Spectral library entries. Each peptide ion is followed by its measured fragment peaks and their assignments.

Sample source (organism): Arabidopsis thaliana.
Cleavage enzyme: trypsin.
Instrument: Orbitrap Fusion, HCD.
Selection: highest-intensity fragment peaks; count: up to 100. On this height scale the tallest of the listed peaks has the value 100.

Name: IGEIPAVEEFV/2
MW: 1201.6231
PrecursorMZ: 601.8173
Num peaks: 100
86.096 14 L/I immonium
102.054 14 E immonium
104.052 1
110.071 4
118.078 2
118.086 25 y1
120.066 2
120.080 100 F immonium
120.091 2
123.254 1
129.066 1
129.102 3
136.076 3
141.102 4 internal-PA-CO
143.117 3 a2
152.640 2
159.091 2
169.096 19 internal-PA
171.112 21 b2
181.631 12
183.112 2
183.149 2 internal-IP-CO
186.123 2
187.070 6 internal-GE
197.127 4
201.123 5 internal-VE-CO
211.144 2 internal-IP
213.087 2
215.139 3 internal-EI-CO
217.135 2
219.149 4
229.117 8 internal-VE
231.114 3
234.167 2
240.170 4
241.081 6 internal-EE-H2O
243.133 5 internal-EI
247.075 2
249.120 4
254.151 2
259.092 13 internal-EE
260.105 2
265.154 45 y2
268.165 22 internal-PAV
272.160 9 a3
277.118 4 internal-EF
282.182 2 internal-IPA
300.115 2
300.155 72 b3
300.194 2
328.112 2
330.166 3
339.029 2
351.202 5
353.254 3
358.161 10 internal-VEE
360.157 2
369.212 5
375.132 3
376.189 4 y3-H2O
376.788 2
379.197 6
381.249 6 internal-IPAV
385.244 15 a4
388.151 6 internal-EEF-H2O
397.208 30 internal-GEIP
406.160 6 internal-EEF
413.239 13 b4
427.185 2
429.200 4 internal-AVEE
454.230 3
468.245 4
480.240 2
498.256 7
505.228 2 y4-H2O
508.238 2
510.292 3 b5
523.237 3 y4
526.250 37 internal-PAVEE
531.217 2
539.316 4
542.276 2
558.250 2
567.314 17
574.260 3
581.328 7 b6
639.333 7
645.327 6
652.400 3 a7
671.330 2
673.320 13 internal-PAVEEF
680.398 12 b7
696.358 8
712.303 3
790.397 16 y7
809.441 10 b8
825.399 13
910.489 3 a9
938.482 15 b9
972.458 3
Estimated confidence: very strong

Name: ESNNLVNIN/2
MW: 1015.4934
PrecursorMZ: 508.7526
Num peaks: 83
84.044 4 E-H2O immonium
86.096 70 L/I immonium
87.055 30 N immonium
88.039 2
102.055 3 a1
104.864 2
110.071 2
116.034 4 y1-NH3
120.080 3
126.055 2
133.049 3
133.061 100 y1
148.212 2
155.118 3
169.097 2
181.628 7
183.113 6
199.071 5 b2-H2O
199.756 2
200.140 40
202.082 3 internal-SN
211.109 2
214.119 13 internal-VN
228.134 28 y2-H2O
229.093 9 internal-NN
229.118 7 y2-NH3
246.145 18 y2
256.129 4
282.182 5
295.104 2
299.097 3
310.178 2
313.115 6 b3-H2O
316.124 5 internal-SNN
325.149 3
326.133 2
327.203 9 internal-NLV
342.176 5 y3-H2O
343.162 6 y3-NH3
360.187 4 y3
382.137 8
394.175 2
399.163 4
409.149 3
410.132 10
412.179 4
417.175 2 a4
427.159 18 b4-H2O
428.143 9 b4-NH3
429.210 6 internal-SNNL
441.243 2 y4-H2O
442.233 2 y4-NH3
445.170 11 b4
478.195 4
495.220 5
496.205 4
499.206 2
511.250 3
512.250 5
513.232 7
523.214 4
524.198 4
528.287 2
530.258 9 a5
540.242 31 b5-H2O
541.226 10 b5-NH3
558.252 25 b5
577.266 3
594.290 6
612.302 4
622.282 3
623.269 3
629.328 2 a6
639.312 5 b6-H2O
640.296 7 b6-NH3
655.269 2
657.322 9 b6
736.329 3
737.311 3
754.338 6 b7-NH3
771.365 5 b7
832.385 2
884.450 3 b8
Estimated confidence: very strong

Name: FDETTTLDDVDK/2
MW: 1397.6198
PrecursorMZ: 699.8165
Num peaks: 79
101.071 2
102.055 5 E immonium
103.054 2
108.760 2
120.081 100 F immonium
120.090 2
129.102 8 y1-H2O
130.086 6 y1-NH3
135.714 2
136.076 9
139.087 2
147.112 15 y1
157.098 4
167.081 3
175.087 2
181.623 11
185.092 10 internal-TT-H2O
185.165 10
187.144 3 internal-TL-CO
191.118 6
203.103 8 internal-TT
213.087 6 internal-ET-H2O
213.160 5
215.139 4 internal-TL
217.097 24
231.096 4 internal-ET
235.108 58 a2
245.077 15 internal-DE
249.060 3
262.110 5
262.140 30 y2
263.103 83 b2
298.176 4
314.136 4
328.113 10
344.145 6 internal-LDD
346.129 10
361.210 17 y3
364.151 4 a3
383.111 4
392.146 23 b3
397.173 4
407.261 3
411.154 4
415.179 3
429.174 8
429.271 5
445.193 5 internal-TLDD
475.184 4 b4-H2O
476.236 28 y4
486.236 5
493.194 6 b4
510.261 4
523.649 4
546.244 8
558.236 9
584.802 9
591.265 36 y5
608.277 5
659.287 6
681.802 5
690.824 7
703.365 12
704.347 40 y6
786.756 4
805.396 57 y7
888.403 4
906.444 67 y8
907.435 4
930.491 8
971.463 5
989.484 6 y9-H2O
1002.523 7
1007.492 61 y9
1058.554 7
1118.523 14 y10-H2O
1136.533 31 y10
1169.589 6
1251.558 22 y11
Estimated confidence: very strong

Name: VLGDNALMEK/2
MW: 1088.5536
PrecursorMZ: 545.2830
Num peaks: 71
84.045 3 E-H2O immonium
84.081 7 K-NH3 immonium
86.097 74 L/I immonium
91.610 3
97.599 4
104.053 4 M immonium
110.071 4
111.628 3
120.081 5
129.103 13 y1-H2O
130.087 7 y1-NH3
136.076 5
143.082 3
147.113 16 y1
167.093 5
173.092 5
181.635 6
185.166 79 a2
185.183 4
195.087 4
197.104 10
201.087 7
201.122 3
208.073 8
213.088 4
213.161 22 b2
215.138 3
225.099 36
225.120 4
233.096 4
240.136 3
258.145 4 y2-H2O
261.090 4
273.227 3
276.158 4 y2
310.178 8
358.137 9 internal-GDNA
388.118 15
407.198 19 y3
423.263 4
426.199 4
433.744 3
454.191 5
469.067 3
471.220 7
472.242 4
484.795 3
520.284 4 y4
521.282 5
586.232 4
586.325 8
591.325 11 y5
603.260 5
619.324 3
661.356 3
662.349 5
685.391 6
705.352 6 y6
706.356 15
732.311 4
777.382 6
821.385 8
830.447 5
866.478 31
877.405 31 y8
878.409 100
890.466 6
968.948 3
984.968 3
990.482 5 y9
991.494 25
Estimated confidence: very strong

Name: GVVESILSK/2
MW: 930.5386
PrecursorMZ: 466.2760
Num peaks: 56
84.044 4 E-H2O immonium
84.080 5 K-NH3 immonium
86.092 2
86.096 25 L/I immonium
92.963 2
98.299 3
103.916 2
104.053 4
110.071 4
129.102 100 a2
130.086 2 y1-NH3
132.103 2
136.074 2
145.357 3
147.112 8 y1
157.097 25 b2
172.116 3
173.129 3 internal-SI-CO
181.107 2
181.624 8
185.166 3
192.078 3
201.124 21 internal-SI
209.103 4
211.145 5
216.135 3 y2-H2O
217.137 9
229.118 13 internal-VE
234.145 24 y2
238.155 2 b3-H2O
256.165 5 b3
259.163 3
298.140 5 internal-VES-H2O
312.155 7 internal-ESI-H2O
316.150 7 internal-VES
330.167 8 internal-ESI
347.229 21 y3
375.207 8
383.230 3
388.232 3 y7(2+)
393.214 2
401.240 6 internal-SILS
411.224 9
426.123 3
429.233 6 internal-VESI
443.247 4 internal-ESIL
460.312 6 y4
484.734 3
503.167 4
547.345 36 y5
547.430 3
636.068 3
658.382 9 y6-H2O
676.388 38 y6
688.366 3
775.457 40 y7
Estimated confidence: very strong